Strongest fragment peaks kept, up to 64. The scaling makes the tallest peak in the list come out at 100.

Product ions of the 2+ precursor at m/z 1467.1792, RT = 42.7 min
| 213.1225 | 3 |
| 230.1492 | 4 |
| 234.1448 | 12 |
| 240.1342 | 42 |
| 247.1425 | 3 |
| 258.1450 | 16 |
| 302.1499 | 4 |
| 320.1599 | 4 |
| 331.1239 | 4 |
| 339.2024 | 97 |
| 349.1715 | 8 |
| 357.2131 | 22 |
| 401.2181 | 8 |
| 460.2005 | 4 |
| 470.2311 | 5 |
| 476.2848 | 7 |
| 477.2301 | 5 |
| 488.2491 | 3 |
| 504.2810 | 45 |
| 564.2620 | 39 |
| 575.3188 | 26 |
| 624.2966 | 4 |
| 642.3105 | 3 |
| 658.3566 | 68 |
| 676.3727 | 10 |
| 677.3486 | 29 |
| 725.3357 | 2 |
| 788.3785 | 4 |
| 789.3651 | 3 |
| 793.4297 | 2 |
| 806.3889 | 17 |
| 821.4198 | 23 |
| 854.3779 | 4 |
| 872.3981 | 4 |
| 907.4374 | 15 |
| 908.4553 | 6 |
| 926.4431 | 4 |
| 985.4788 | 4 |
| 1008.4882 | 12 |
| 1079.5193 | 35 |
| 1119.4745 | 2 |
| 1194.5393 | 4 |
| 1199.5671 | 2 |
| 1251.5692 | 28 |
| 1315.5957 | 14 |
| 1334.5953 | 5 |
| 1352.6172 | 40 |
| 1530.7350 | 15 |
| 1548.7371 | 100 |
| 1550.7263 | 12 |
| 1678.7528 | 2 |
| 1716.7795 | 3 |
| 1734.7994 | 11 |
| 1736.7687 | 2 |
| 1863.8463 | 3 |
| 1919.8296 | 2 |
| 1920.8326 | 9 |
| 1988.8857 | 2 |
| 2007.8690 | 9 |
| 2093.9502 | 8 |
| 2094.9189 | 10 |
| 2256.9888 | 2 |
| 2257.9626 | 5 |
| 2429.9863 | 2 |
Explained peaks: y2 +SK (234.1448) | y3 +D (349.1715) | y4 +Q (477.2301) | y5 +S (564.2620) | y6 +L (677.3486) | y7 +E (806.3889) | y8 +T (907.4374) | y9 +T (1008.4882) | y10 +A (1079.5193) | y11 +D (1194.5393) | y12 +G (1251.5692) | y13 +T (1352.6172) | y15 +PV (1548.7371) | y17 +GE (1734.7994) | y18 +E (1863.8463) | y21 +SSG (2094.9189) | b2 +[Carbamidomethyl]-IS (258.1450) | b3 +V (357.2131) | b4 +F (504.2810) | b5 +A (575.3188) | b6 +T (676.3727) | b11 (1199.5671) | y4-NH3 (460.2005) | y7-H2O (788.3785) | y7-NH3 (789.3651) | y13-H2O (1334.5953) | y15-H2O (1530.7350) | y17-H2O (1716.7795) | b2-H2O (240.1342) | b3-H2O (339.2024) | b6-H2O (658.3566) | b7-H2O (821.4198) | b8-H2O (908.4553) | a2 (230.1492) | a4 (476.2848) | int. VF (247.1425) | int. FAT-H2O (302.1499) | int. FAT (320.1599) | int. SQD (331.1239)
Match: [Carbamidomethyl]-ISVFATYSSGEGEPVTGDATTELSQDSK - medium

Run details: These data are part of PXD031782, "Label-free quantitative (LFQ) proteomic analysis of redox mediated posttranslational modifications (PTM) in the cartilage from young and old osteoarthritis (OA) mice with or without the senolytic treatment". Origin (species): Mus musculus. The digesting enzyme was trypsin. Instrument = Q Exactive HF.